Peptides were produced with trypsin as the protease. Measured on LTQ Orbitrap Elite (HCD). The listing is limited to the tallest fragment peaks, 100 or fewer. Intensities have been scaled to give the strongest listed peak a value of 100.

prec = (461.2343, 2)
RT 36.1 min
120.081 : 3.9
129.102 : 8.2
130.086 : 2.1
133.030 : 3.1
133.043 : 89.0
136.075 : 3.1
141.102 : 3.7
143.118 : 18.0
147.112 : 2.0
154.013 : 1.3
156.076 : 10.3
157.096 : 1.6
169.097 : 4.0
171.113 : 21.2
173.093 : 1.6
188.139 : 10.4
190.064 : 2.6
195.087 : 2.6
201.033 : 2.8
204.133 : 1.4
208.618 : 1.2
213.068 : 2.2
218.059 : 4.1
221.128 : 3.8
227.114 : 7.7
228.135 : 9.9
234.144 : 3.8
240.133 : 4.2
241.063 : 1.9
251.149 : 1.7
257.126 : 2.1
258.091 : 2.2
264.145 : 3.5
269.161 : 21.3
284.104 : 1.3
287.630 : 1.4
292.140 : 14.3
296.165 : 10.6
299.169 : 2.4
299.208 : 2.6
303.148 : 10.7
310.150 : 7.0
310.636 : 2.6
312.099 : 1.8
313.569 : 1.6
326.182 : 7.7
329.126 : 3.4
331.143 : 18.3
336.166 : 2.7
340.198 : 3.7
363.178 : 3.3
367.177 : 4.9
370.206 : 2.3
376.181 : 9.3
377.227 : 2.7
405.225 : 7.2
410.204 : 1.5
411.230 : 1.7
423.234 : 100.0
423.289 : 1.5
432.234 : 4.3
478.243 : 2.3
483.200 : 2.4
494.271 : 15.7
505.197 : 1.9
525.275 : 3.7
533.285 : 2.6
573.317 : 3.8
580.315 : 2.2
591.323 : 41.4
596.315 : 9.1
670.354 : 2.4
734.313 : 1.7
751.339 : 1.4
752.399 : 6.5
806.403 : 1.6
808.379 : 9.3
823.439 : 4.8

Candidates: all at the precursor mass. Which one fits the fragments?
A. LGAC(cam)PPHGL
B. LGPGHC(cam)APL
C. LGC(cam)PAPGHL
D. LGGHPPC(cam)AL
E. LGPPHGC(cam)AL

C, which is LGC(cam)PAPGHL. b and y ion matches: 6 for A, 3 for B, 10 for C, 4 for D and 3 for E.

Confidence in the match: 0.99
Assignments: 269.161 (y(2)), 326.182 (y(3)), 423.234 (y(4)), 494.271 (y(5)), 591.323 (y(6)), 296.165 (y(6)++), 376.181 (y(7)++), 808.379 (y(8)), 171.113 (b(2)), 331.143 (b(3)), 251.149 (y(2)-H2O), 405.225 (y(4)-H2O), 143.118 (a(2)), 303.148 (a(3)), 141.102 (int. PA-CO), 169.097 (int. PA), 190.064 (int. GC(cam)-CO), 195.087 (int. GH), 218.059 (int. GC(cam)), 258.091 (int. C(cam)P), 292.140 (int. PGH), 329.126 (int. C(cam)PA), 363.178 (int. APGH), 133.043 (imm. C(cam))